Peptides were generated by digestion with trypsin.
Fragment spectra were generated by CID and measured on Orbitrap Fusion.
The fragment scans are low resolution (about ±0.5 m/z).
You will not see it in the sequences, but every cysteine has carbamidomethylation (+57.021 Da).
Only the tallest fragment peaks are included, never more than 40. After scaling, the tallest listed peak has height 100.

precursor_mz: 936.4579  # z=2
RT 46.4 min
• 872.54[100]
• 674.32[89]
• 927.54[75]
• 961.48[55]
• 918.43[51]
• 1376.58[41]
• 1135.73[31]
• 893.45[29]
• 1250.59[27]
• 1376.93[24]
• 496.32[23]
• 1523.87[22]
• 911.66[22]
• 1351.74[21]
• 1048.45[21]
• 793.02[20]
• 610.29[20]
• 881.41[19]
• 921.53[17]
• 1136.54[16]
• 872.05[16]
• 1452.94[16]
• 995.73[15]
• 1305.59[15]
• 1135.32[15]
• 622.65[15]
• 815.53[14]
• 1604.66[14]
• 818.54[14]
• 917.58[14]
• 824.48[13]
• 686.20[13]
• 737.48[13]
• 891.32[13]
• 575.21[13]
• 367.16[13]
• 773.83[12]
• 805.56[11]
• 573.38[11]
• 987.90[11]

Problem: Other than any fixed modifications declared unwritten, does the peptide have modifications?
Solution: Yes. Modification entry: cyclisation to pyroglutamate on the N-terminus.

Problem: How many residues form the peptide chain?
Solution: Peptide length = 18 residues.

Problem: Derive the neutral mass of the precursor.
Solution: Result 1870.901 Da; calc: (m/z − 1.00728) × 2.

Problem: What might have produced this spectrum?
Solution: [Gln->pyro-Glu]-QRVEAGLSSPQNTTASSR
ID confidence: 99%

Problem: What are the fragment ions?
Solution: 367.16 (b3), 496.32 (b4), 737.48 (b7), 824.48 (b8), 872.05 (y17-H2O++), 881.41 (y17++), 893.45 (b9-H2O), 911.66 (b9), 927.54 (prec-H2O++), 961.48 (y9), 1048.45 (y10), 1135.73 (y11), 1250.59 (b12), 1305.59 (y13), 1351.74 (b13), 1376.58 (y14), 1452.94 (b14), 1523.87 (b15), 1604.66 (y16)